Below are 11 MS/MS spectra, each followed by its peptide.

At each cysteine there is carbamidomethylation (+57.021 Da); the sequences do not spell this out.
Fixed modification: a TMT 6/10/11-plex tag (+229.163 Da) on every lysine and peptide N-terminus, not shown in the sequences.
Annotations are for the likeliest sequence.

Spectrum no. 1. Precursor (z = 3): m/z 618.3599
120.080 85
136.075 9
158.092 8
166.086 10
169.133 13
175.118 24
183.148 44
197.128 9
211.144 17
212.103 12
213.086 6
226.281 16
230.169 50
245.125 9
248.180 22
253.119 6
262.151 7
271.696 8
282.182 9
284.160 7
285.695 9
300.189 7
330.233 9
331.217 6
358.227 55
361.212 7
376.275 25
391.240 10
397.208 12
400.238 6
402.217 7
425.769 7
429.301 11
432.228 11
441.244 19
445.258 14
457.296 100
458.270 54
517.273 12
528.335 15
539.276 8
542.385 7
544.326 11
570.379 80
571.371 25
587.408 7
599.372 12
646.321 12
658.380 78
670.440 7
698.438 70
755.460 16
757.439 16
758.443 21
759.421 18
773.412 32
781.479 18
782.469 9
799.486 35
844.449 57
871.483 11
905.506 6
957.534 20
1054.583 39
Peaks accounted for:
175.118	y1 +R
262.151	y2 +S
458.270	y4 +PV
658.380	y6 +SL
773.412	y7 +D
844.449	y8 +A
957.534	y9 +L
1054.583	y10 +P
358.227	b1 +Q
457.296	b2 +V
570.379	b3 +I
698.438	b4 +Q
799.486	b5 +T
158.092	y1-NH3
245.125	y2-NH3
441.244	y4-NH3
781.479	b5-H2O
330.233	a1
429.301	a2
542.385	a3
670.440	a4
169.133	PV-CO internal
183.148	PL-CO internal
197.128	PV internal
211.144	PL internal
282.182	PLA internal
284.160	PVS internal
397.208	PLAD internal
230.169	tag ion
Putative peptide: QVIQTPLADSLPVSR, 99%
PTMs: only the fixed ones | Molecular formula: C79[13C]4H142N21[15N]O25 | Precursor error: -2.3 ppm | Bonds covered: 12 of 14

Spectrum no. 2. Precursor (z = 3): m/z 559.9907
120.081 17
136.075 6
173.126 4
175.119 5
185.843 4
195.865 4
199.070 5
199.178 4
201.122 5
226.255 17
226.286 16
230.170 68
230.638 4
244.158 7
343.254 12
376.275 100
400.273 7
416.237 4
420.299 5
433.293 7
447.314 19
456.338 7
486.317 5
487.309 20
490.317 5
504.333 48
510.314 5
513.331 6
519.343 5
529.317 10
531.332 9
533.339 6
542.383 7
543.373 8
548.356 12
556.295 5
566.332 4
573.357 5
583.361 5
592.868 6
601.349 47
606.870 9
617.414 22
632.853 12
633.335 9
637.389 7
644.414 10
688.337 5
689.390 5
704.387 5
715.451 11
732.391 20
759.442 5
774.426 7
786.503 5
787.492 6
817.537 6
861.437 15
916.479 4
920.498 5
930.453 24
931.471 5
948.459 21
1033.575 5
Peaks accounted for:
376.275	y1 +K
504.333	y2 +Q
617.414	y3 +L
817.537	y5 +SL
343.254	b1 +I
400.273	b2 +G
487.309	b3 +S
601.349	b4 +N
732.391	b5 +M
861.437	b6 +E
948.459	b7 +S
244.158	y2-NH3 2+
930.453	b7-H2O
573.357	a4
201.122	SL internal
230.170	tag ion
Putative peptide: IGSNMESLLQK, 99%
PTMs: only the fixed ones | Molecular formula: C67[13C]8H130N16[15N]2O22S | Precursor error: -2.0 ppm | Bonds covered: 10 of 10

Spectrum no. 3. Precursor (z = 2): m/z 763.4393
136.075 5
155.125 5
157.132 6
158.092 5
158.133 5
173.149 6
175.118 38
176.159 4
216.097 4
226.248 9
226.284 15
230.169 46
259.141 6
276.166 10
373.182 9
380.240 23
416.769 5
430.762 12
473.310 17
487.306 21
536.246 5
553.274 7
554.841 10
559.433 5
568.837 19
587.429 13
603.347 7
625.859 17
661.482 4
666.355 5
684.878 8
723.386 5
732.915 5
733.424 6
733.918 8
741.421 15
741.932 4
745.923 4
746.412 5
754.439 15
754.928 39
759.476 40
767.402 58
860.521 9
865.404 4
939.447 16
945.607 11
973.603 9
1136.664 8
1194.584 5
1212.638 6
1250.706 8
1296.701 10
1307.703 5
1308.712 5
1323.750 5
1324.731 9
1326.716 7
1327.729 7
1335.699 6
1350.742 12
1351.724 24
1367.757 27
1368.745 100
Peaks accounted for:
175.118	y1 +R
276.166	y2 +T
553.274	y4 +YN
666.355	y5 +I
767.402	y6 +T
939.447	y8 +GD
587.429	b1 +K
759.476	b3 +GD
860.521	b4 +T
430.762	b4 2+
973.603	b5 +I
487.306	b5 2+
1136.664	b6 +Y
568.837	b6 2+
1250.706	b7 +N
625.859	b7 2+
158.092	y1-NH3
259.141	y2-NH3
373.182	y3-NH3
536.246	y4-NH3
865.404	y7-NH3
559.433	a1
945.607	a5
754.439	parent-H2O 2+
754.928	parent-NH3 2+
216.097	NT internal
136.075	Y immonium
230.169	tag ion
Putative peptide: KGDTIYNTR, 99%
PTMs: only the fixed ones | Molecular formula: C61[13C]8H114N16[15N]2O20 | Precursor error: -1.7 ppm | Bonds covered: 7 of 8

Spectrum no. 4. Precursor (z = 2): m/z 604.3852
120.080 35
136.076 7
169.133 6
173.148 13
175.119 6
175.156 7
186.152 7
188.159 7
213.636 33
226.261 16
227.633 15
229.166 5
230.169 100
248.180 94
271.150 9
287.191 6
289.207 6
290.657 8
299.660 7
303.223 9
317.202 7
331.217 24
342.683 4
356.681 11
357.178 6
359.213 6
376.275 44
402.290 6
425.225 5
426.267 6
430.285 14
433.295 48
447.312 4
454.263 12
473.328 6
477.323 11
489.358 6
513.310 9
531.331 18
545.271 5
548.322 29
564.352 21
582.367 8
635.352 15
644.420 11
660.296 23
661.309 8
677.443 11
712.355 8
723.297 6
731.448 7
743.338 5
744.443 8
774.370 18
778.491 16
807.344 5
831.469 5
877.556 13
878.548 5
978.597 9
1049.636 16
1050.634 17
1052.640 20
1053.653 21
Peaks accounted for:
376.275	y1 +K
477.323	y2 +T
564.352	y3 +S
677.443	y4 +L
778.491	y5 +T
877.556	y6 +V
331.217	b1 +T
430.285	b2 +V
531.331	b3 +T
644.420	b4 +L
731.448	b5 +S
303.223	a1
402.290	a2
230.169	tag ion
Putative peptide: TVTLSTK, 99%
PTMs: only the fixed ones | Molecular formula: C48[13C]8H100N10[15N]2O16 | Precursor error: -2.6 ppm | Bonds covered: 6 of 6

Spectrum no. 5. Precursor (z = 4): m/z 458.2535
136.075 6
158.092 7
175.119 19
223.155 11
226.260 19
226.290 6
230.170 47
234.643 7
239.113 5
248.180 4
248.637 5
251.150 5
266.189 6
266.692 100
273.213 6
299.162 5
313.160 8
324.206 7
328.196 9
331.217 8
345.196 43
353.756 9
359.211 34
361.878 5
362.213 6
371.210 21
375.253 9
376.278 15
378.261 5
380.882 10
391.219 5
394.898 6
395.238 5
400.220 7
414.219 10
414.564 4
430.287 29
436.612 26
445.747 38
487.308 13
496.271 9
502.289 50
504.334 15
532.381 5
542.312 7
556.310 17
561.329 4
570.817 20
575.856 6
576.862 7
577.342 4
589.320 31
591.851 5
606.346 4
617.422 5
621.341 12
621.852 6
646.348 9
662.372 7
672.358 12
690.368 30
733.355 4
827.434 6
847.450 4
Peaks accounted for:
175.119	y1 +R
532.381	y2 +K
266.692	y2 2+
324.206	y3 2+ +D
445.747	y5 2+ +NE
502.289	y6 2+ +I
570.817	y7 2+ +H
380.882	y7 3+
621.341	y8 2+ +T
414.564	y8 3+
359.211	b1 +E
589.320	b3 +VM
690.368	b4 +T
827.434	b5 +H
414.219	b5 2+
158.092	y1-NH3
672.358	b4-H2O
331.217	a1
430.287	a2
561.329	a3
662.372	a4
223.155	HI-CO internal
239.113	TH internal
251.150	HI internal
230.170	tag ion
Putative peptide: EVMTHINEDKR, 99%
PTMs: only the fixed ones | Molecular formula: C72[13C]8H134N20[15N]2O24S | Precursor error: -1.2 ppm | Bonds covered: 8 of 10

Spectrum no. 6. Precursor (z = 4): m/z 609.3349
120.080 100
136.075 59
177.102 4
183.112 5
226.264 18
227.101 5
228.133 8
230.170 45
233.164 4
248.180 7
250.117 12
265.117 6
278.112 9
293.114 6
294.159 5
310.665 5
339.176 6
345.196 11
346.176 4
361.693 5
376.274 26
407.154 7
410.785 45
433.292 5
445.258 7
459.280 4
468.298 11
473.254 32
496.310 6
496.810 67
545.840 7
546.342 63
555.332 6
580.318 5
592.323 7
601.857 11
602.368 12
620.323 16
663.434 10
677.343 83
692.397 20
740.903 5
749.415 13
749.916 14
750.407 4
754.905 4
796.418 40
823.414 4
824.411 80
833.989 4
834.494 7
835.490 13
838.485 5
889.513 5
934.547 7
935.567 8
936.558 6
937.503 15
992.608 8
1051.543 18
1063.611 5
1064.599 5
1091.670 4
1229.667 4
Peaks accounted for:
376.274	y1 +K
410.785	y3 2+ +SK
468.298	y4 2+ +D
992.608	y5 +G
496.810	y5 2+
1091.670	y6 +V
546.342	y6 2+
692.397	y8 2+ +YE
749.415	y9 2+ +N
345.196	b1 +D
473.254	b2 +Q
620.323	b3 +F
677.343	b4 +G
824.411	b5 +F
937.503	b6 +I
1051.543	b7 +N
601.857	y7-H2O 2+
740.903	y9-NH3 2+
445.258	a2
592.323	a3
796.418	a5
228.133	IN internal
250.117	NY-CO internal
265.117	YE-CO internal
278.112	NY internal
293.114	YE internal
407.154	NYE internal
120.080	F immonium
136.075	Y immonium
230.170	tag ion
749.916	y9 2+ iso1
Putative peptide: DQFGFINYEVGDSKK, 99%
PTMs: only the fixed ones | Molecular formula: C103[13C]12H175N22[15N]3O32 | Precursor error: -1.8 ppm | Bonds covered: 12 of 14

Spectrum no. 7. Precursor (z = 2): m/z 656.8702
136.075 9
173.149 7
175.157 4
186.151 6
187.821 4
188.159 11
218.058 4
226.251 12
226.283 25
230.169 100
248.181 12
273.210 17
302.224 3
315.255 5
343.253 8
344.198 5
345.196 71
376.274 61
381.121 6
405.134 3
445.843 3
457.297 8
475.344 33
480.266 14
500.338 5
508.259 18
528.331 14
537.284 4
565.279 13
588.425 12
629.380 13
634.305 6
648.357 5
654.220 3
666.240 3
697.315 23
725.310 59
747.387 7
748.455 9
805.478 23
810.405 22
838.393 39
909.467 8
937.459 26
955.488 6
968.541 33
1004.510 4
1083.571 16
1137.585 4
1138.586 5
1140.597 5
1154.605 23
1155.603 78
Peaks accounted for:
376.274	y1 +K
475.344	y2 +V
588.425	y3 +I
748.455	y4 +C
805.478	y5 +G
968.541	y6 +Y
345.196	b1 +D
508.259	b2 +Y
565.279	b3 +G
725.310	b4 +C
838.393	b5 +I
937.459	b6 +V
480.266	a2
537.284	a3
697.315	a4
909.467	a6
648.357	parent-NH3 2+
218.058	GC internal
381.121	YGC internal
136.075	Y immonium
230.169	tag ion
Putative peptide: DYGCIVK, 99%
PTMs: only the fixed ones | Molecular formula: C53[13C]8H99N11[15N]2O16S | Precursor error: -0.3 ppm | Bonds covered: 6 of 6

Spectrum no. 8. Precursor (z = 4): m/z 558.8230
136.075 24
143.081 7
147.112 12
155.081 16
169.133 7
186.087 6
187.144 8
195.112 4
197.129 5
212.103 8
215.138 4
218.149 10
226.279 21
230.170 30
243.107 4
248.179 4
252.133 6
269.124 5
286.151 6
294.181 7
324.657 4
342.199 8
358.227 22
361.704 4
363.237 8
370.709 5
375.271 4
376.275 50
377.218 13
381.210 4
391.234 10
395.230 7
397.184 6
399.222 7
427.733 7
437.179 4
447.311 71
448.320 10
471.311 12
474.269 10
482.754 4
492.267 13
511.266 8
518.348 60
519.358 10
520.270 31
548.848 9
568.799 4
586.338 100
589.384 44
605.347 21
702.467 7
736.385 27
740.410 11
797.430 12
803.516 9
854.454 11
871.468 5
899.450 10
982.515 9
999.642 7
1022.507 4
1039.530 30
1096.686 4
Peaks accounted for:
376.275	y1 +K
447.311	y2 +A
518.348	y3 +A
589.384	y4 +A
702.467	y5 +L
803.516	y6 +T
999.642	y8 +PV
1096.686	y9 +P
548.848	y9 2+
358.227	b1 +Q
471.311	b2 +L
586.338	b3 +D
740.410	b5 +PG
797.430	b6 +G
854.454	b7 +G
982.515	b8 +Q
1039.530	b9 +G
1022.507	b9-NH3
143.081	AA internal
155.081	PG internal
169.133	PV-CO internal
186.087	GQ internal
187.144	TL-CO internal
195.112	PP internal
197.129	PV internal
212.103	PGG internal
215.138	TL internal
243.107	GGQ internal
252.133	GPP internal
269.124	PGGG internal
294.181	PPV internal
391.234	PPPV internal
395.230	PPVT internal
397.184	PGGGQ internal
230.170	tag ion
Putative peptide: QLDPGGGQGPPPVTLAAAK, 99%
PTMs: only the fixed ones | Molecular formula: C94[13C]8H168N24[15N]2O29 | Precursor error: -2.3 ppm | Bonds covered: 16 of 18

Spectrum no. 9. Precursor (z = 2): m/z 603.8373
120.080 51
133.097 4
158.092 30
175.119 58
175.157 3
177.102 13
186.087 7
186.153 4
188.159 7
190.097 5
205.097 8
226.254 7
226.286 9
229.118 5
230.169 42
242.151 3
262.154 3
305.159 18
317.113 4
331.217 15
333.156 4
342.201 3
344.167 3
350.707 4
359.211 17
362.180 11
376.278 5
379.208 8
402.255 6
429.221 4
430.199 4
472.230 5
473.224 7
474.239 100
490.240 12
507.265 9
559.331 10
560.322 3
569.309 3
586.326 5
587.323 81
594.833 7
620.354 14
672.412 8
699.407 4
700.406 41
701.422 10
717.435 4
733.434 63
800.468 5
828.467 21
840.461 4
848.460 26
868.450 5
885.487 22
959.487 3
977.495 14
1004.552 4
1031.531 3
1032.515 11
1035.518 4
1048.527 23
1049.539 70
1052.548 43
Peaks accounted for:
175.119	y1 +R
379.208	y3 +GF
507.265	y4 +Q
620.354	y5 +I
733.434	y6 +I
848.460	y7 +D
359.211	b1 +E
474.239	b2 +D
587.323	b3 +I
700.406	b4 +I
828.467	b5 +Q
885.487	b6 +G
158.092	y1-NH3
305.159	y2-NH3
362.180	y3-NH3
490.240	y4-NH3
569.309	b3-H2O
331.217	a1
559.331	a3
672.412	a4
800.468	a5
594.833	parent-H2O 2+
177.102	GF-CO internal
186.087	QG internal
205.097	GF internal
229.118	DI internal
242.151	IQ internal
333.156	QGF internal
342.201	DII internal
120.080	F immonium
230.169	tag ion
Putative peptide: EDIIQGFR, 99%
PTMs: only the fixed ones | Molecular formula: C51[13C]4H88N13[15N]O16 | Precursor error: -0.6 ppm | Bonds covered: 7 of 7

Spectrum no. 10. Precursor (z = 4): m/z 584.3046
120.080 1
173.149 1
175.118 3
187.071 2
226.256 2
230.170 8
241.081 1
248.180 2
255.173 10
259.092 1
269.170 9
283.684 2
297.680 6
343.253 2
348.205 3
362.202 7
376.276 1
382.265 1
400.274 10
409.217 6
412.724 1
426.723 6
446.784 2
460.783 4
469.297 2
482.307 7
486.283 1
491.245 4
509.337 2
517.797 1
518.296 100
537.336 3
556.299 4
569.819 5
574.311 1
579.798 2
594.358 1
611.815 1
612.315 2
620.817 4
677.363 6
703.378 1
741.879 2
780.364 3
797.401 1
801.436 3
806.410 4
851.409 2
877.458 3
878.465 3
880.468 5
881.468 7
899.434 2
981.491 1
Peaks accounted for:
175.118	y1 +R
409.217	y3 +FS
556.299	y7 2+
620.817	y8 2+ +E
677.363	y9 2+ +L
741.879	y10 2+ +E
806.410	y11 2+ +E
899.434	y13 2+ +GE
343.253	b1 +L
400.274	b2 +G
537.336	b3 +H
269.170	b3 2+
594.358	b4 +G
297.680	b4 2+
362.202	b5 2+ +E
426.723	b6 2+ +E
981.491	b7 +E
491.245	b7 2+
612.315	b9 2+ +LE
611.815	y8-H2O 2+
797.401	y11-H2O 2+
382.265	b2-H2O
509.337	a3
579.798	parent-H2O 4+
703.378	TEKD internal
120.080	F immonium
230.170	tag ion
Putative peptide: LGHGEEELETEKDFSR, 99%
PTMs: only the fixed ones | Molecular formula: C95[13C]8H162N24[15N]2O35 | Precursor error: -0.5 ppm | Bonds covered: 11 of 15

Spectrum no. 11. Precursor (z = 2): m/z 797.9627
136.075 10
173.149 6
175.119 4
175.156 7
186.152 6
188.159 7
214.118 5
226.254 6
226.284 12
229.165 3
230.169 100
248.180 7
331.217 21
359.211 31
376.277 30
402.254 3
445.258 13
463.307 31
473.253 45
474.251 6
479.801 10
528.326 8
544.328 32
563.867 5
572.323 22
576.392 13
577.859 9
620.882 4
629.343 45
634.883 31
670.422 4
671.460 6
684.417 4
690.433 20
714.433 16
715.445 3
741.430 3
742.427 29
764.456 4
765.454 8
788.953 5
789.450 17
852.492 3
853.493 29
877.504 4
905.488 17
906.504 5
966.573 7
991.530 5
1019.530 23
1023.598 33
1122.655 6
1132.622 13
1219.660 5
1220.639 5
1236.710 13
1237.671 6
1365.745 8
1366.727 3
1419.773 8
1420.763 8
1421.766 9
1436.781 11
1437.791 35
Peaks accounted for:
376.277	y1 +K
463.307	y2 +S
576.392	y3 +L
690.433	y4 +N
853.493	y5 +Y
966.573	y6 +I
1023.598	y7 +G
1122.655	y8 +V
1236.710	y9 +N
359.211	b1 +E
473.253	b2 +N
572.323	b3 +V
629.343	b4 +G
742.427	b5 +I
905.488	b6 +Y
1019.530	b7 +N
1132.622	b8 +L
1219.660	b9 +S
331.217	a1
445.258	a2
544.328	a3
714.433	a5
788.953	parent-H2O 2+
789.450	parent-NH3 2+
214.118	NV internal
136.075	Y immonium
230.169	tag ion
Putative peptide: ENVGIYNLSK, 99%
PTMs: only the fixed ones | Molecular formula: C66[13C]8H121N15[15N]2O21 | Precursor error: -1.5 ppm | Bonds covered: 9 of 9

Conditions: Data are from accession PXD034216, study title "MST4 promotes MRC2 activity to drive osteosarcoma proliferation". The sample derives from Homo sapiens. Sample details: strain: SaOS-2; material: osteosarcoma cells; tmt mix: MST4 overexpression and empty vector control, three replicates each. Cleaved with trypsin. Fragmentation: HCD; instrument: Orbitrap Fusion.